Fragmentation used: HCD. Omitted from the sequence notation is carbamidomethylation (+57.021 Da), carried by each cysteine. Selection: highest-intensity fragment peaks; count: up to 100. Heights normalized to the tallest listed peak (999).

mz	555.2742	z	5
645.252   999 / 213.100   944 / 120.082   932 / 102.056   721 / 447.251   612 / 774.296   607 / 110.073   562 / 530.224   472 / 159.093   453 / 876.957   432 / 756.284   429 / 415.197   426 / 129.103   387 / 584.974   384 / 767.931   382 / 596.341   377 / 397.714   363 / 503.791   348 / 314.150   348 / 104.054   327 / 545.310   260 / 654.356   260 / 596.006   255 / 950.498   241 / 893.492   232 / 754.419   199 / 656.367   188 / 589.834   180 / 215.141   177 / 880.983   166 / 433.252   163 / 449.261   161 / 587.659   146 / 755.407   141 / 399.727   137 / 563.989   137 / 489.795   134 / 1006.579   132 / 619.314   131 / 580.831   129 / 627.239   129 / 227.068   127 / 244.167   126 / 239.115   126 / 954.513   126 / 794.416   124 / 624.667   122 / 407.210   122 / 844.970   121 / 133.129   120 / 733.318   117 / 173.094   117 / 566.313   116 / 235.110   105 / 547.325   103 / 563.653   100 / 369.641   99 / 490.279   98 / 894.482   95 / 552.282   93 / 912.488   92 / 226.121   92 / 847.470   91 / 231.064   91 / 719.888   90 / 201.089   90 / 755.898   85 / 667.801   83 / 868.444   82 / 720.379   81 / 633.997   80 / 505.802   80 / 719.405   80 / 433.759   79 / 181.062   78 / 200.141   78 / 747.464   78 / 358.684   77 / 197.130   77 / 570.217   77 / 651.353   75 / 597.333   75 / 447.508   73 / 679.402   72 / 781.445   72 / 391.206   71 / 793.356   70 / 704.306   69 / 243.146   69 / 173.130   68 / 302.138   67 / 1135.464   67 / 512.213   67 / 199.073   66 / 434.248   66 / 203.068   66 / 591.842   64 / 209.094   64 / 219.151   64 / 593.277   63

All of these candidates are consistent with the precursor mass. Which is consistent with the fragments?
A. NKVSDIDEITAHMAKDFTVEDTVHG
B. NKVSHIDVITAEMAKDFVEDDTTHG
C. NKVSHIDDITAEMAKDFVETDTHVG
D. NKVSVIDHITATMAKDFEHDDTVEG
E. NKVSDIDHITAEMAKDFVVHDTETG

Final answer: B, NKVSHIDVITAEMAKDFVEDDTTHG. How many b and y ions match? 2 for A, 23 for B, 5 for C, 7 for D and 1 for E.

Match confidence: 98%
Fragment matches: {"213.100": "y2", "314.150": "y3", "415.197": "y4", "530.224": "y5", "645.252": "y6", "774.296": "y7", "1135.464": "y10", "667.801": "y12(2+)", "733.318": "y13(2+)", "243.146": "b2", "566.313": "b5", "794.416": "b7", "397.714": "b7(2+)", "893.492": "b8", "447.251": "b8(2+)", "1006.579": "b9", "503.791": "b9(2+)", "589.834": "b11(2+)", "654.356": "b12(2+)", "876.957": "b16(2+)", "584.974": "b16(3+)", "950.498": "b17(2+)", "633.997": "b17(3+)", "512.213": "y5-18", "627.239": "y6-18", "756.284": "y7-18", "226.121": "b2-17", "545.310": "b10-18(2+)", "580.831": "b11-18(2+)", "868.444": "b16-17(2+)", "173.094": "internal TA", "197.130": "internal IT-18", "200.141": "internal AK", "201.089": "internal AE", "203.068": "internal DD-28", "215.141": "internal IT", "231.064": "internal DD", "239.115": "internal TH", "302.138": "internal TAE", "102.056": "immonium E", "104.054": "immonium M", "110.073": "immonium H", "120.082": "immonium F"}